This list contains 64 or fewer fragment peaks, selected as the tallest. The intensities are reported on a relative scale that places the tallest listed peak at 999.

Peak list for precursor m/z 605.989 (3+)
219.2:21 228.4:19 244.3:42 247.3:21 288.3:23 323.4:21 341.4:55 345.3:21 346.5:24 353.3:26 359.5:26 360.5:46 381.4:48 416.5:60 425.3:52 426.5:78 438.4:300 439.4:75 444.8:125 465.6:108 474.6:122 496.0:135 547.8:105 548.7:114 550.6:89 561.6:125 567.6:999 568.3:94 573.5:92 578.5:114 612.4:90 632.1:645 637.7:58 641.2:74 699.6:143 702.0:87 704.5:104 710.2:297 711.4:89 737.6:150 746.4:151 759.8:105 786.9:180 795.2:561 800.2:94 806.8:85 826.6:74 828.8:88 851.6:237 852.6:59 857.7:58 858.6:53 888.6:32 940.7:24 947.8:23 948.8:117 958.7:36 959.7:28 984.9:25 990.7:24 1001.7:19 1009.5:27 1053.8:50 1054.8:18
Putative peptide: QVAVRPQSVFVS[Phospho]PPPK [0.85]
Mods: phosphorylation on S12; Molecular formula: C80H131N22O24P; Backbone bonds with an ion: 9 of 15; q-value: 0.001; From protein: SH3 and PX domain-containing protein 2A (SH3PXD2A, Q5TCZ1); Protein's organism: Homo sapiens; Observed mass: 1814.945 Da; Order not shown by the fragments: Q1-V2, P6-V9, V11-S12, P15-K16
Explained peaks:
* 228.4 = b2
* 244.3 = y2
* 323.4 = y3-18
* 341.4 = y3
* 438.4 = y4
* 439.4 = y4 isotope
* 474.6 = b9-18^2+
* 573.5 = precursor-98^3+
* 632.1 = y11^2+
* 641.2 = b12-98^2+
* 704.5 = y6
* 710.2 = y12^2+
* 746.4 = y14-98^2+
* 759.8 = y13^2+
* 786.9 = b15-98^2+ or b14^2+
* 795.2 = y14^2+
* 851.6 = y7
* 947.8 = b9-18

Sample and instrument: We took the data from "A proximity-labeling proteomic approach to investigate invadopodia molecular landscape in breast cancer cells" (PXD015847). The sample comes from Homo sapiens. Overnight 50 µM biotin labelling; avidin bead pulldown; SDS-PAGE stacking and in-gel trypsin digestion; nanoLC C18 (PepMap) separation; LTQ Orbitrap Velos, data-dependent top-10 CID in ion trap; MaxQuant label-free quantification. Sample details: strain: MDA-MB-231; material: cells; extract: avidin pulldown of biotinylated proteins. The digestion used trypsin. Recorded on LTQ Orbitrap Velos. Fragment tolerance: 0.5 m/z.